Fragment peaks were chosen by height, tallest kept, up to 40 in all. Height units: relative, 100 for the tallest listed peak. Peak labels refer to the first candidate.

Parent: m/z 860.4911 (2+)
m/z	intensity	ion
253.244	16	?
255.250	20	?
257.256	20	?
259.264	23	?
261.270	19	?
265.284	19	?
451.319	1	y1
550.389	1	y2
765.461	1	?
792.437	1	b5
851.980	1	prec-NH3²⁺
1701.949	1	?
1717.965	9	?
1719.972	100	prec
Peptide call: (+304.21)-LSSEAYSQVK(+304.21)
Estimated probability: 90%
Molecular formula: C64[13C]14H128N14[15N]4O24
Theoretical neutral mass: 1718.9700 Da
Precursor error: -1.4 ppm
Backbone bonds with an ion: 3 of 9
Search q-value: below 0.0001
Neutral mass: 1718.968 Da
Stretches of unproven order: L1-A5, Y6-Q8

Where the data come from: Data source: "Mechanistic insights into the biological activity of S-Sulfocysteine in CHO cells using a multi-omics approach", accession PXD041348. Organism(s): Cricetulus griseus. The sample: run type: fraction series; strain: CHO-K1 GS; material: cells; extract: tryptic peptides, high pH reversed-phase fraction; fraction: fraction 3. The digesting enzyme was trypsin. Instrument of acquisition: timsTOF Pro.